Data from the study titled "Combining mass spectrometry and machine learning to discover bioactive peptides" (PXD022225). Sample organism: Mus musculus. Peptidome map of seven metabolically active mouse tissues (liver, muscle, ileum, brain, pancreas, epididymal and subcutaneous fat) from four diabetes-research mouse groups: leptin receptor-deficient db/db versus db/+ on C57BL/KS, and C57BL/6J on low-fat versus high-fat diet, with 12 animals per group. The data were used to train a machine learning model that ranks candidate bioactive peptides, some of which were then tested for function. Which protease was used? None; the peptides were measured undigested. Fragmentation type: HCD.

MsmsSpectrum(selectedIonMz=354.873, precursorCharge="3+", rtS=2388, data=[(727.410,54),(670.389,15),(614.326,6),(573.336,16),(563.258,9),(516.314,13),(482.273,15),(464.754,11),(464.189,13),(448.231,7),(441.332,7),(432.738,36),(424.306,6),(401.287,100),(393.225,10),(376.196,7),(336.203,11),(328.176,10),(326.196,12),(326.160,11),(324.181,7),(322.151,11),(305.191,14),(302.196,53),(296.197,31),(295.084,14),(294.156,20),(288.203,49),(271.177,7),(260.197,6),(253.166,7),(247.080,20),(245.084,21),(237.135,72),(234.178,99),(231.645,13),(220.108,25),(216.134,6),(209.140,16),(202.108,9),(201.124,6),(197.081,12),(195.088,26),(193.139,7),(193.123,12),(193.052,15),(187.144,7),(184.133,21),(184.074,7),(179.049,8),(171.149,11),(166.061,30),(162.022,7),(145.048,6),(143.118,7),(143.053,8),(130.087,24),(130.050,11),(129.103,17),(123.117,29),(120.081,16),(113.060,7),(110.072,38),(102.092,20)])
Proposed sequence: VVHGPGDIRL, probability 99%
Modifications: none
Chemical formula: C47H79N15O13
Theoretical neutral mass: 1061.5982 Da
Explained intensity: 32%
Backbone bonds with an ion: 8 of 9
Precursor neutral mass: 1061.597 Da
Order not shown by the fragments: R9-L10
Assignments: imm H (110.072), a2 (171.149), y2-NH3 (271.177), y2 (288.203), internal VHG (294.156), b3 (336.203), b4 (393.225), y3 (401.287), y8^2 (432.738), y9^2 (482.273), y4 (516.314), y5 (573.336), y6 (670.389), y7 (727.410)